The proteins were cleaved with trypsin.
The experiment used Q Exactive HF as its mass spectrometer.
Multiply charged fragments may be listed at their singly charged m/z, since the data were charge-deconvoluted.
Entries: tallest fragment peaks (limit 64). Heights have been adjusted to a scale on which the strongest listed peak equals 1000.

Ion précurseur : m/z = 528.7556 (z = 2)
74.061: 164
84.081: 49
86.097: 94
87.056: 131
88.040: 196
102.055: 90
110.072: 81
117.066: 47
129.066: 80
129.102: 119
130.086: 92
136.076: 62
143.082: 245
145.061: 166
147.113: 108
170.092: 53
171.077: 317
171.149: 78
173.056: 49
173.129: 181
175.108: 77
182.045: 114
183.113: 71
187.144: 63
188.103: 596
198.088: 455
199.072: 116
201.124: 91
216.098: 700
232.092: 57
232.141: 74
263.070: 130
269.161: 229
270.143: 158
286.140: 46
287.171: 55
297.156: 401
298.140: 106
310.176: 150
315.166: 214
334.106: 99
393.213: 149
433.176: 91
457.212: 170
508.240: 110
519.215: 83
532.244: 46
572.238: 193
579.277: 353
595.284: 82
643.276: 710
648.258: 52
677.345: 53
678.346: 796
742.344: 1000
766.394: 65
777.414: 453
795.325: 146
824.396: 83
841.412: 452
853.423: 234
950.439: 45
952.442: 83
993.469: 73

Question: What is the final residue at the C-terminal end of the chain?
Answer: K, lysine.

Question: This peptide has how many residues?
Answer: The peptide has 9 residues.

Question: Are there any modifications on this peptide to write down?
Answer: Yes, the peptide is modified: oxidation on M7.

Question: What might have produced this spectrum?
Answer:
#1 NTVVADM(ox)YK: secure

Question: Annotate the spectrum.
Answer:
mz,ion
147.113,y1+
310.176,y2+
457.212,y3+
572.238,y4+
643.276,y5+
742.344,y6+
841.412,y7+
216.098,b2+
315.166,b3+
129.102,y1-H2O+
130.086,y1-NH3+
393.213,y3-CH4SO+
508.240,y4-CH4SO+
579.277,y5-CH4SO+
678.346,y6-CH4SO+
777.414,y7-CH4SO+
198.088,b2-H2O+
199.072,b2-NH3+
297.156,b3-H2O+
298.140,b3-NH3+
87.056,a1+
188.103,a2+
287.171,a3+
173.129,int TV-CO
183.113,int TV-H2O
201.124,int TV
263.070,int DM(ox)
286.140,int VAD
334.106,int ADM(ox)
433.176,int VADM(ox)
74.061,imm T
84.081,imm K-NH3
88.040,imm D
136.076,imm Y